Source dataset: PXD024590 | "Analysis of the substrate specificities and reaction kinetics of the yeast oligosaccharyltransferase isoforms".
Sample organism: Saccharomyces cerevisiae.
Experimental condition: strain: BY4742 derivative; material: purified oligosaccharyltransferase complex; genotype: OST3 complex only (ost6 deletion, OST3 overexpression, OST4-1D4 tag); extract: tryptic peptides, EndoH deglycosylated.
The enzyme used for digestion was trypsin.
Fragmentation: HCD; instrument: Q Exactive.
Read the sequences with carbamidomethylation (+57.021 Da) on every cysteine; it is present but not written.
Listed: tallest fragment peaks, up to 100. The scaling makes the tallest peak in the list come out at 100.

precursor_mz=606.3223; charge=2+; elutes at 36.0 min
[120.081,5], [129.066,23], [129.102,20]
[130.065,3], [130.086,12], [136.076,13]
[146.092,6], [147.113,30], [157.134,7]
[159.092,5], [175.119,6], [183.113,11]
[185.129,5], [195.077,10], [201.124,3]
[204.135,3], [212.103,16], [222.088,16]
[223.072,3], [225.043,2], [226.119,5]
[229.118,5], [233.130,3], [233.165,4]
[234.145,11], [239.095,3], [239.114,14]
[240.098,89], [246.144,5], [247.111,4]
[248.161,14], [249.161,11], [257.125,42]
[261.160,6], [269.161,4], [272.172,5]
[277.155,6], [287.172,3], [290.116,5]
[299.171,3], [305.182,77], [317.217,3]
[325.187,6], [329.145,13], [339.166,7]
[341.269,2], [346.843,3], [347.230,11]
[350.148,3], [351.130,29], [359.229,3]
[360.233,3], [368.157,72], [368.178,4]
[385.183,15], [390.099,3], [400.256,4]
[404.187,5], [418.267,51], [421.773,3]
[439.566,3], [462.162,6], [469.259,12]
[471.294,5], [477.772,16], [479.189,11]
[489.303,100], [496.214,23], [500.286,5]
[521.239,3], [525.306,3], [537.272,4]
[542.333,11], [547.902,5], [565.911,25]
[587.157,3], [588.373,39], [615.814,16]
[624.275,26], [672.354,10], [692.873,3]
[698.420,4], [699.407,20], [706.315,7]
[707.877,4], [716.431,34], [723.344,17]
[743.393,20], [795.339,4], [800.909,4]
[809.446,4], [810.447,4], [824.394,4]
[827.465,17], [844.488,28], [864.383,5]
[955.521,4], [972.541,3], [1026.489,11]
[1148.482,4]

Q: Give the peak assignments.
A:
- 147.11: y1 +K
- 248.16: y2 +T
- 305.18: y3 +G
- 418.27: y4 +L
- 489.30: y5 +A
- 588.37: y6 +V
- 716.43: y7 +Q
- 844.49: y8 +Q
- 972.54: y9 +Q
- 240.10: b2 +(pyro)-QQ
- 368.16: b3 +Q
- 496.21: b4 +Q
- 624.28: b5 +Q
- 723.34: b6 +V
- 129.10: y1-H2O
- 130.09: y1-NH3
- 287.17: y3-H2O
- 400.26: y4-H2O
- 471.29: y5-H2O
- 698.42: y7-H2O
- 699.41: y7-NH3
- 827.47: y8-NH3
- 955.52: y9-NH3
- 477.77: y9-H2O²⁺
- 222.09: b2-H2O
- 223.07: b2-NH3
- 350.15: b3-H2O
- 351.13: b3-NH3
- 479.19: b4-NH3
- 706.32: b6-NH3
- 212.10: a2
- 157.13: int(AL-CO)
- 185.13: int(AL)
- 257.13: int(QQ)
- 299.17: int(QVA)
- 385.18: int(QQQ)

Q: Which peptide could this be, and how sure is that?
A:
1. (pyro)-QQQQQVALGTK, 0.99